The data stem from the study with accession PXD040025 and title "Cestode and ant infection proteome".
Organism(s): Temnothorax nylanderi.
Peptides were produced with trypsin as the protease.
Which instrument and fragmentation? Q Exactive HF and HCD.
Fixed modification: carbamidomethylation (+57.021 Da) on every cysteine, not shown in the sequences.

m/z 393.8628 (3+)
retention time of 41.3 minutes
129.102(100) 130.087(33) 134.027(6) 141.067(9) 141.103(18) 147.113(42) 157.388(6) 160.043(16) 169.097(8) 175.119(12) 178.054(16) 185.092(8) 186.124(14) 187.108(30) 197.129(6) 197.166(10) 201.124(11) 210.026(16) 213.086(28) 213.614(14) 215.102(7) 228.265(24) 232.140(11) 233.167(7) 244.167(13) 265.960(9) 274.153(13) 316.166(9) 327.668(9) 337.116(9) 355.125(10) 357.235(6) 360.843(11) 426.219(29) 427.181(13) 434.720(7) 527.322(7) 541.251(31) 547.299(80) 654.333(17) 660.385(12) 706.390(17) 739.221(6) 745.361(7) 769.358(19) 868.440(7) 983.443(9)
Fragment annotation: 175.119 y(1), 232.140 y(2), 426.219 y(4), 213.614 y(4)²⁺, 541.251 y(5), 654.333 y(6), 327.668 y(6)²⁺, 769.358 y(7), 868.440 y(8), 434.720 y(8)²⁺, 983.443 y(9), 360.843 y(10)³⁺, 197.129 b(2), 427.181 internal-PDVD
Peptide call: VPDVDIDGHGR
Estimated probability: 99%
Molecular formula: C49H78N16O18; Calculated mass: 1178.5680 Da; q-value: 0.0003; Precursor neutral mass: 1178.567 Da; Stretches of unproven order: G8-H9